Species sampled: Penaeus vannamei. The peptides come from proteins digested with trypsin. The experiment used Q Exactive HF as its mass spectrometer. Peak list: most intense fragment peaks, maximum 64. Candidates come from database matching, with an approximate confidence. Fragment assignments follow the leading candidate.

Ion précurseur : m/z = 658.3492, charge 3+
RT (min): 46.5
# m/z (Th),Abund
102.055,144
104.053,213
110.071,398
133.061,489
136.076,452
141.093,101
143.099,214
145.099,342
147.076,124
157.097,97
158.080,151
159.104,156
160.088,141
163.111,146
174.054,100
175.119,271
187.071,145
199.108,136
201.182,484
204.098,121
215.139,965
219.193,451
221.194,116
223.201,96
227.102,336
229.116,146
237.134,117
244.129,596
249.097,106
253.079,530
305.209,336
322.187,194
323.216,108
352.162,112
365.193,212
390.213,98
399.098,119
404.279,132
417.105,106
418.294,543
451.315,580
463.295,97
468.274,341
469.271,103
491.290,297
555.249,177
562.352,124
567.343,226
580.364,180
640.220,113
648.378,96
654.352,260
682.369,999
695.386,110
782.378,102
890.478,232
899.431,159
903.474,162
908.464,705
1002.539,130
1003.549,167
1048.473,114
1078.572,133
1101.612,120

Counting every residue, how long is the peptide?
Length: 15 residues.

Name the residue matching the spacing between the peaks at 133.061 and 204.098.
Delta = 71.037; match: alanine (A) (residue mass 71.037).

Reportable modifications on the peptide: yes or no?
Yes, it bears an iTRAQ 8-plex tag on the N-terminus.

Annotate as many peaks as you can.
102.06 = immonium E, 110.07 = immonium H, 133.06 = y1, 136.08 = immonium Y, 187.07 = y2-NH3, 204.10 = y2, 352.16 = int. HVD, 365.19 = int. VQH, 468.27 = b1, 555.25 = y5, 567.34 = b2, 682.37 = b3, 782.38 = y7, 908.46 = b5, 1078.57 = b7

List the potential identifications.
(itraq8)-YVDPEVALVQHVDAN
Estimated probability: 99%

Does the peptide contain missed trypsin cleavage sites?
No.

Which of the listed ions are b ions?
b1, b2, b3, b5 and b7.